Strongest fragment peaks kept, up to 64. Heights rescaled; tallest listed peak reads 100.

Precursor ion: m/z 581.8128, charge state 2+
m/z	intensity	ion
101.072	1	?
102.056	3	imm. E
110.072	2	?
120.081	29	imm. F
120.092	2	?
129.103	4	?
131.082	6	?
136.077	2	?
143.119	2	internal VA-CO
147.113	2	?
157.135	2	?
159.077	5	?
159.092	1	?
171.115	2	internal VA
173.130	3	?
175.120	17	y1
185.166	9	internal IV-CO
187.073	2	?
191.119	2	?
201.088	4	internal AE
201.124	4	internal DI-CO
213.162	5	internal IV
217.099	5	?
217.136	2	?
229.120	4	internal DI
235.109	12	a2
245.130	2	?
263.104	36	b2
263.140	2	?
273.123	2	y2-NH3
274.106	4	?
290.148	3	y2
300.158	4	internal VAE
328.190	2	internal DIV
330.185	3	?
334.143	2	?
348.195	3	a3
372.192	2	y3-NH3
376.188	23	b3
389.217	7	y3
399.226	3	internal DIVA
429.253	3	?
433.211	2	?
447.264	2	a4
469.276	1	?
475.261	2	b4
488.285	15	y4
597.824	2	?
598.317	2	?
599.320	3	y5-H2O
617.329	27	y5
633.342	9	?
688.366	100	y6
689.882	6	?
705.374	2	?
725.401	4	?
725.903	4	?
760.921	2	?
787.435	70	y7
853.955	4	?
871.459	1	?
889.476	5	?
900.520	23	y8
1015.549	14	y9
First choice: FDIVAEVVDR (0.99)
Theoretical neutral mass: 1161.6030 Da
Intensity explained: 81%
Bond coverage: 9 of 9
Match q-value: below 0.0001
Precursor neutral mass: 1161.611 Da

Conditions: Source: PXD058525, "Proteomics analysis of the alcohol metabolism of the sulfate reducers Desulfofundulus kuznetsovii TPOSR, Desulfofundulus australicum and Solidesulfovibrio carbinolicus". Label-free proteomics of sulfate-reducing bacteria grown on different alcohols as electron donors, with lactate as a non-alcohol control, to identify the alcohol dehydrogenases and aldehyde oxidoreductases used. Desulfofundulus kuznetsovii TPOSR was grown on methanol, ethanol, propanediols, butanol, pentanol and heptanol, with and without cobalt and vitamin B12. Desulfofundulus australicum and Solidesulfovibrio carbinolicus were grown on methanol, ethanol and lactate, in biological triplicates. Digestion protease: trypsin. Recorded with HCD fragmentation (instrument: Orbitrap Exploris 480).